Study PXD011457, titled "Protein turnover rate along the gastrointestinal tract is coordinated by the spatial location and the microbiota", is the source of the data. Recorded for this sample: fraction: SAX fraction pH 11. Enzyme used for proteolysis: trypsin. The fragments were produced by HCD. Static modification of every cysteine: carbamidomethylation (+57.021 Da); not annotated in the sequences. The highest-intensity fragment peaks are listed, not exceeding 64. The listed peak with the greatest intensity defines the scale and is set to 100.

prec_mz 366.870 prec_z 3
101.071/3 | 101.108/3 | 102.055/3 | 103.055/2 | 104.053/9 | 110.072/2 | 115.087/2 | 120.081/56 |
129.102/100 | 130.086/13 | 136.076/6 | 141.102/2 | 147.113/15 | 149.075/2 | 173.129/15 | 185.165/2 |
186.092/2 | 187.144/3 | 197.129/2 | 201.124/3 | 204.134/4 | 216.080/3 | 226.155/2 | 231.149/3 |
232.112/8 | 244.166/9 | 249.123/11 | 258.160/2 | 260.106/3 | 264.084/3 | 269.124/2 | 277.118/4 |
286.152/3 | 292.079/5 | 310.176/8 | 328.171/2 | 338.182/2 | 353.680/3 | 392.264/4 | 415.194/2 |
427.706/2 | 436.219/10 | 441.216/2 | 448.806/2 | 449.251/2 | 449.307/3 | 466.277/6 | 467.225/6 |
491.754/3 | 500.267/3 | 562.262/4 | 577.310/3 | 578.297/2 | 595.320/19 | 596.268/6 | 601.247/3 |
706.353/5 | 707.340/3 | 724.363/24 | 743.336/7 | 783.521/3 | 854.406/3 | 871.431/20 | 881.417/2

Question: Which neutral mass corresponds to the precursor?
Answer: 1097.588 Da, i.e. (m/z − 1.00728) × 3.

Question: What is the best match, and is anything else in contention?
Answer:
#1 VKFEERYK [99%]

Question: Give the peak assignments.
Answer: 147.113 is y(1); 310.176 is y(2); 466.277 is y(3); 595.320 is y(4); 724.363 is y(5); 871.431 is y(6); 436.219 is y(6)++; 500.267 is y(7)++; 129.102 is y(1)-H2O; 130.086 is y(1)-NH3; 449.251 is y(3)-NH3; 577.310 is y(4)-H2O; 578.297 is y(4)-NH3; 706.353 is y(5)-H2O; 707.340 is y(5)-NH3; 353.680 is y(5)-H2O++; 854.406 is y(6)-NH3; 427.706 is y(6)-NH3++; 491.754 is y(7)-NH3++; 249.123 is internal FE-CO; 277.118 is internal FE; 286.152 is internal ER; 415.194 is internal EER; 562.262 is internal FEER; 101.108 is imm. K; 102.055 is imm. E; 120.081 is imm. F; 136.076 is imm. Y

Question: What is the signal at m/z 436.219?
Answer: What appears at m/z 436.219 is y(6)++, namely the last 6 residues (FEERYK), charge 2+.

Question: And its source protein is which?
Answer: Large ribosomal subunit protein eL27 (Rpl27, P61358), residues 116 to 123.